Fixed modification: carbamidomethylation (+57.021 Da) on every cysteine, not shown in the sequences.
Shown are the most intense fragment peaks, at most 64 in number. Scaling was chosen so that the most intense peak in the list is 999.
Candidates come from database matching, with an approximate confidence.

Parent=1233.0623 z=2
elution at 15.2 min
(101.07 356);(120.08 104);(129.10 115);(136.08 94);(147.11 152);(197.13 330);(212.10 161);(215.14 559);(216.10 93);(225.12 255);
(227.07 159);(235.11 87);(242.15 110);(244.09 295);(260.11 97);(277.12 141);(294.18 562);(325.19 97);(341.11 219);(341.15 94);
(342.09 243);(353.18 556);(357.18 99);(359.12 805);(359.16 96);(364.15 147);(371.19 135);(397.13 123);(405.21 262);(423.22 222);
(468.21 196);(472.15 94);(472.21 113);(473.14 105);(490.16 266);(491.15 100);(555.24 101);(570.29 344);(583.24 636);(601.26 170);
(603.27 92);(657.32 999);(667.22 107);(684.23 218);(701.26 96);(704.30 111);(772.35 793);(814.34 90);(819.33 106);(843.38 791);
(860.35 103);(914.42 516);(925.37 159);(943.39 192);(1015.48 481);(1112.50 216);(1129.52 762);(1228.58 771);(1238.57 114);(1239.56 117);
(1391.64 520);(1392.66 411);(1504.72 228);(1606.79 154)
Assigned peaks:
y1 +K	147.11
y2 +F	294.18
y3 +E	423.22
y4 +F	570.29
y5 +S	657.32
y6 +D	772.35
y7 +A	843.38
y8 +A	914.42
y9 +T	1015.48
y10 +N	1129.52
y11 +V	1228.58
y12 +Y	1391.64
y13 +L	1504.72
b3 +EIQ	371.19
b5 +DD	601.26
b7 +MQ	860.35
y1-H2O	129.10
y3-H2O	405.21
y10-NH3	1112.50
b2-H2O	225.12
b3-H2O	353.18
b4-H2O	468.21
b5-H2O	583.24
b8-H2O	943.39
a2	215.14
NT internal	216.10
SF internal	235.11
IQ internal	242.15
QD internal	244.09
MQ internal	260.11
FE internal	277.12
IQD internal	357.18
QDD internal	359.12
SFE internal	364.15
QDDM internal	490.16
imm. Q	101.07
imm. F	120.08
imm. Y	136.08
Possible identities:
#1 EIQDDMQTLYVNTAADSFEFK | firm
Error: -0.2 ppm
Intensity explained: 78%
Backbone bonds with an ion: 16 of 20
Observed mass: 2464.110 Da

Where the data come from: Sample conditions: material: cells. Digestion protease: trypsin. The mass spectrometer used for acquisition was Orbitrap Fusion Lumos.